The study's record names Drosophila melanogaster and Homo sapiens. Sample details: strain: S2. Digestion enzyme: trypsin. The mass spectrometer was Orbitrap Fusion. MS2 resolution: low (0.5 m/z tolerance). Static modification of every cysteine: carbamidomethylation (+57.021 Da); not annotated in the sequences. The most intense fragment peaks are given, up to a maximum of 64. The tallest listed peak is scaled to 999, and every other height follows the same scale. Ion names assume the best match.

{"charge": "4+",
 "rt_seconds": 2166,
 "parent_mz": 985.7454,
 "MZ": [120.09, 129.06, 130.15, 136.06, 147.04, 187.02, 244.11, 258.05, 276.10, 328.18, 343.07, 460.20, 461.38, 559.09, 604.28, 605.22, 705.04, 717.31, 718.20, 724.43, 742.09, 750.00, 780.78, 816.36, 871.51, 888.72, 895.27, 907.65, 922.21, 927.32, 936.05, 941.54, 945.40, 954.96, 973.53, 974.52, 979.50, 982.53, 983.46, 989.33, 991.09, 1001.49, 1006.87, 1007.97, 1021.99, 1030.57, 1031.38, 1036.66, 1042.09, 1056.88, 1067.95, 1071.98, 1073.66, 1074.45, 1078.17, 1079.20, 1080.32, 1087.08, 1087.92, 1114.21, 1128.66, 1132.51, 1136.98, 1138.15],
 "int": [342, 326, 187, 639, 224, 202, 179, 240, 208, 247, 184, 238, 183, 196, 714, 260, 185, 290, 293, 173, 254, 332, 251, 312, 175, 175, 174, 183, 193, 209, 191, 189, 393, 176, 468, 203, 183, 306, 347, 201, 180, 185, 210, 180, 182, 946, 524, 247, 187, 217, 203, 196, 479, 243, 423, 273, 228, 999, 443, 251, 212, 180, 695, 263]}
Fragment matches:
120.09,immonium F
129.06,y1-H2O
136.06,immonium Y
147.04,y1
187.02,y3++
460.20,y4
604.28,y6
605.22,y6 M+1
717.31,y7
816.36,y8
945.40,y9
973.53,b16++
983.46,b8
1030.57,b17++
1073.66,y10
1078.17,b18-H2O++
1087.08,b18++
1136.98,y20++ or b19++
Proposed peptide: KPTWNCPVCDKPAIYDNLVIDGYFQEVLGSSLLK [0.99]
Formula: C179H275N43O53S2 | Theoretical neutral mass: 3938.9587 Da | Precursor neutral mass: 3938.952 Da | Order not fixed by the main ion series: K1-V8, C9-D16, V19-F24, G29-S30